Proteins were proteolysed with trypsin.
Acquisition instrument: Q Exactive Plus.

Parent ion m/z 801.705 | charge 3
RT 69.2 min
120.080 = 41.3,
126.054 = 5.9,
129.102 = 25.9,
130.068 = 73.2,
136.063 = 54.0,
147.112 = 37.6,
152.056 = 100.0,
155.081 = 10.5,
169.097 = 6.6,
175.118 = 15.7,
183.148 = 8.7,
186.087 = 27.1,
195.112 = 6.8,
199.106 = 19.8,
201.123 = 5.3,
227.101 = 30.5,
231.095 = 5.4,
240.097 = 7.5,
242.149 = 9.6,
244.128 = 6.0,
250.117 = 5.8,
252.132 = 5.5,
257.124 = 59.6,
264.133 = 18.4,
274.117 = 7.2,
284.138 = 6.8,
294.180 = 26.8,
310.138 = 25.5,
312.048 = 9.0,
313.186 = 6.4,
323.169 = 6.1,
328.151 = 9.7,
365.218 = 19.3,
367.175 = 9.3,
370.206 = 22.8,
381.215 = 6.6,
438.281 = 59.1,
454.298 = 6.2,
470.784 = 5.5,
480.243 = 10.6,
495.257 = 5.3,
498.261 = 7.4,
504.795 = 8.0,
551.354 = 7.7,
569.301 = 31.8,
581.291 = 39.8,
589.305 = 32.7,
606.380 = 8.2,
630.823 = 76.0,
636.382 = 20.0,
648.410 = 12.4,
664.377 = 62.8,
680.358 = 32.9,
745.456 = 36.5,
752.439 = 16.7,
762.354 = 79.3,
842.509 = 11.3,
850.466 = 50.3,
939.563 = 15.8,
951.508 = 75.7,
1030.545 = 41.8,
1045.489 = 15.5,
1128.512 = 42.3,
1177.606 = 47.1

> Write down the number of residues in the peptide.
A total of 20 residues.

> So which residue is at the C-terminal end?
K, lysine.

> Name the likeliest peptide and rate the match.
VRLS[Phospho]PEPWT[Phospho]PETGLVTDAFK
Confidence: 99%

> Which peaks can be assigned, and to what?
147.112 -> y1 +K, 294.180 -> y2 +F, 365.218 -> y3 +A, 480.243 -> y4 +D, 581.291 -> y5 +T, 680.358 -> y6 +V, 850.466 -> y8 +GL, 951.508 -> y9 +T, 1177.606 -> y11 +PE, 589.305 -> y11(2+), 762.354 -> b6, 1045.489 -> b8 +PW, 129.102 -> y1-H2O, 630.823 -> y12-H3PO4(2+), 120.080 -> b2-NH3(2+), 438.281 -> b4-H3PO4, 664.377 -> b6-H3PO4, 381.215 -> b7-H3PO4(2+), 1128.512 -> b9-H3PO4, 199.106 -> int(PE-CO), 201.123 -> int(VT), 227.101 -> int(PE), 231.095 -> int(ET), 284.138 -> int(PW), 310.138 -> int(PET-H2O), 328.151 -> int(PET)

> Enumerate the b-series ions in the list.
b6 and b8.

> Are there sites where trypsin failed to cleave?
Missed cleavages: 1; C-terminal to R2.